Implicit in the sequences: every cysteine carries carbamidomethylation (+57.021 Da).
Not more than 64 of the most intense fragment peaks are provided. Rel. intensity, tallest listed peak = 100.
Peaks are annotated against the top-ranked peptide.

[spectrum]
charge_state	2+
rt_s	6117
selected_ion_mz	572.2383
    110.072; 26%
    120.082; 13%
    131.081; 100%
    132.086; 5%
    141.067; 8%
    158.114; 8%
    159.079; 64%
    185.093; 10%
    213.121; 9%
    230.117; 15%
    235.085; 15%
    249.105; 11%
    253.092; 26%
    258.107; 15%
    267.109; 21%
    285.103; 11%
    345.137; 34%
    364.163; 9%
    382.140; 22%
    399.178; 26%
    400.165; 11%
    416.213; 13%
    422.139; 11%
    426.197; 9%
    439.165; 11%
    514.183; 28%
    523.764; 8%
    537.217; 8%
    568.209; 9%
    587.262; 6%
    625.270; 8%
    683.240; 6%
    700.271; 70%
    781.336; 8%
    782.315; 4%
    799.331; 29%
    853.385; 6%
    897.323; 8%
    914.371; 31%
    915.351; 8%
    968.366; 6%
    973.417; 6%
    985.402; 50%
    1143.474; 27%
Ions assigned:
H immonium: 110.072
a2: 131.081
a2 M+1: 132.086
b2-H2O: 141.067
b2: 159.079
b3: 230.117
internal DH: 253.092
internal AAD: 258.107
internal HE: 267.109
b4: 345.137
y3-NH3: 382.140
y6++: 400.165
b5-H2O: 426.197
y4: 514.183
y5-NH3: 683.240
y5: 700.271
y6-H2O: 781.336
y6-NH3: 782.315
y6: 799.331
y7-NH3: 897.323
y7: 914.371
y8-NH3: 968.366
y8: 985.402
precursor: 1143.474
Call: SAADVWDHEN - 0.99
Mods: none
Mass error: -0.7 ppm
Matched intensity: 75%
Cleavages seen: 5 of 9
Observed mass: 1142.462 Da

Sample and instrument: Digestion: trypsin. The spectra were recorded on TripleTOF 5600.